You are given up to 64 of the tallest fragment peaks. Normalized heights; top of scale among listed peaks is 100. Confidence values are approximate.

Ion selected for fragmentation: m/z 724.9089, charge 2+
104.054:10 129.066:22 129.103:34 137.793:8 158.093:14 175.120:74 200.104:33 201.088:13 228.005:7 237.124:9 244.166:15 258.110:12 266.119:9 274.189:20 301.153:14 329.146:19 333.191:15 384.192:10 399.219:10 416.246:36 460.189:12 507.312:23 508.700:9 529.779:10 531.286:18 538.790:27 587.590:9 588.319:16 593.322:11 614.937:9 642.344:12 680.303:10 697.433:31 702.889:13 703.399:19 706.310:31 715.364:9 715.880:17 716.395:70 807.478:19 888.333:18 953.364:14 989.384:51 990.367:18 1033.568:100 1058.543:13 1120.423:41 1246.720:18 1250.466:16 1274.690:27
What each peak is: 175.120 = y1 +R | 274.189 = y2 +V | 807.478 = y7 | 1033.568 = y9 +PE | 416.246 = b3 +MKR | 642.344 = b5 +PE | 538.790 = b9^2 | 588.319 = b10^2 +V | 1274.690 = b11 +V | 158.093 = y1-NH3 | 399.219 = b3-NH3 | 1058.543 = b9-H2O | 529.779 = b9-H2O^2 | 716.395 = parent-NH3^2 | 104.054 = immonium M
Assignment: MKRPEYVATVVR
P(correct): 0.90
Not ruled out: n/a
PTMs: none | Molecular formula: C64H109N19O17S | Calculated monoisotopic mass: 1447.7970 Da | Precursor error: +4.3 ppm | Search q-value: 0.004

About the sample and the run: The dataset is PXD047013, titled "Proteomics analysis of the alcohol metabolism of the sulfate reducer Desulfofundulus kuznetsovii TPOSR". Sample species: Desulfofundulus sp. TPOSR. Recorded for this sample: strain: TPOSR (DSM 110707); genome: GCF_011393055.1; material: cells; treatment: lactate (20 mM) as electron donor; time: mid-exponential phase. The digest was prepared with trypsin. Tandem mass spectra were obtained on Orbitrap Exploris 480 by means of HCD fragmentation.